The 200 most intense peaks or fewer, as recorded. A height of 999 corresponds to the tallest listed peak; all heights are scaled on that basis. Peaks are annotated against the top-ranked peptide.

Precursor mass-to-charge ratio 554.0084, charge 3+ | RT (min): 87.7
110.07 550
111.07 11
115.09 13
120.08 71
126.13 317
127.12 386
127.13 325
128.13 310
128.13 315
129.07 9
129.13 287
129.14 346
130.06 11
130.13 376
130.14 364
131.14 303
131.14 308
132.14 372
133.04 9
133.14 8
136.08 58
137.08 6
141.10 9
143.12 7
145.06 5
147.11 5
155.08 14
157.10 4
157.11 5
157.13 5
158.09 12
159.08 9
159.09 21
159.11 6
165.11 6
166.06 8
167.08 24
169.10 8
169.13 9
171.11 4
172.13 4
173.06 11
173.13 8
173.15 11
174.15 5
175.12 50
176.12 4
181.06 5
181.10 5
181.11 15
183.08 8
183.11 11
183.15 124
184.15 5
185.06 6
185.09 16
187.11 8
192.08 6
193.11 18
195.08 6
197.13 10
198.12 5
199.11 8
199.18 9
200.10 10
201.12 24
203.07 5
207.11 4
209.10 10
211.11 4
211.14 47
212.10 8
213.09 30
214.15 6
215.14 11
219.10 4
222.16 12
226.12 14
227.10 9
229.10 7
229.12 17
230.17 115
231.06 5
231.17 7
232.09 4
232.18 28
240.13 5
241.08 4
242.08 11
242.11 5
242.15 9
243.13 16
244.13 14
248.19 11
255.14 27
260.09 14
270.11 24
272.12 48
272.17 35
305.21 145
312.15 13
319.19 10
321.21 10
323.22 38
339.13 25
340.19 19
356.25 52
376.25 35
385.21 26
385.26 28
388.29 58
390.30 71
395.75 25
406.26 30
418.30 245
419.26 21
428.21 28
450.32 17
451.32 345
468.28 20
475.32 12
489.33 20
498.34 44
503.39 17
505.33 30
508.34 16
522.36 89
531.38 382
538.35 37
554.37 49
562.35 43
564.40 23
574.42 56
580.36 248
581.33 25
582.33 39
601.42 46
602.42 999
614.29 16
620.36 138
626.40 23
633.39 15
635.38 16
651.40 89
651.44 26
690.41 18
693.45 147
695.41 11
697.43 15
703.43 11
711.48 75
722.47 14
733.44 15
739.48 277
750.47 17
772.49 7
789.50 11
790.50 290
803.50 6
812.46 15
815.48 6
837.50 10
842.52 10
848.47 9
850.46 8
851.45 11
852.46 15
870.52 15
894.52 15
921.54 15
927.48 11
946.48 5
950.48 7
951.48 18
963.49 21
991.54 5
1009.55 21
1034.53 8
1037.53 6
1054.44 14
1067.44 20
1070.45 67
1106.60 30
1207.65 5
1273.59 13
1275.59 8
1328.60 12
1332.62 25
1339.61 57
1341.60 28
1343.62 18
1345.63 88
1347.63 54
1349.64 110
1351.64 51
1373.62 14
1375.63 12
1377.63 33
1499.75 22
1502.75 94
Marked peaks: y1 (451.32), y2 (580.36), y3 (693.45), y4 (790.50), y4++ (395.75), y5 (921.54), b1 (418.30), b2 (531.38), b3 (602.42), b4 (739.48), b5 (870.52), y2-H2O (562.35), y4-H2O (772.49), a1 (390.30), a2 (503.39), a3 (574.42), a4 (711.48), a5 (842.52), AH-CO internal (181.11), PL-CO internal (183.15), AH internal (209.10), PL internal (211.14), LE-CO internal (215.14), MP internal (229.10), LE internal (243.13), PLE internal (340.19), immonium H (110.07), whole tag (305.21), reporter ion (126.13), reporter ion (127.12), reporter ion (127.13), reporter ion (128.13), reporter ion (128.13), reporter ion (129.13), reporter ion (129.14), reporter ion (130.13), reporter ion (130.14), reporter ion (131.14), reporter ion (131.14), reporter ion (132.14), reporter ion (133.14), immonium H iso1 (111.07), PL-CO internal iso1 (184.15)
Match: [TMTpro]-LLAHMPLEK[TMTpro], very strong
Theoretical neutral mass: 1659.0039 Da | Precursor mass error: -0.3 ppm | Bonds covered: 8 of 8 | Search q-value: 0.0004 | Protein match: Protein furry homolog (Fry, E9Q8I9) | Location: 2078-2086 | Observed mass: 1659.003 Da | Stretches of unproven order: none

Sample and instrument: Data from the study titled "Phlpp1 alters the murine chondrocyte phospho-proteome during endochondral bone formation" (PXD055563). The sample was prepared from Mus musculus. The sample: material: chondrocytes; extract: total protein (unenriched); fraction: 07. Enzymatic digestion was performed using trypsin. Data acquired on Orbitrap Fusion Lumos.